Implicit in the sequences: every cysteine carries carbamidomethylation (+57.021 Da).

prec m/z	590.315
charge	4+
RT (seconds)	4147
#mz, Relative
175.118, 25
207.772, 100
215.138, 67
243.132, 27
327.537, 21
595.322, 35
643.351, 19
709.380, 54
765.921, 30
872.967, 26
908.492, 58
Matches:
- LETAQADVLLDHLGPIRPEDR 90%
Bonds covered: 7 of 20
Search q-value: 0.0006
Protein's organism: Amycolatopsis mediterranei
Observed mass: 2357.231 Da
Fragment ions: 175.118 = y1 | 595.322 = y10++ | 709.380 = y12++ | 765.921 = y13++ | 872.967 = y15++ | 908.492 = y16++ | 243.132 = b2 | 215.138 = a2

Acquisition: The material is from Amycolatopsis mediterranei S699. The sample: material: cells. The peptides come from proteins digested with trypsin. The mass spectrometer was Q Exactive.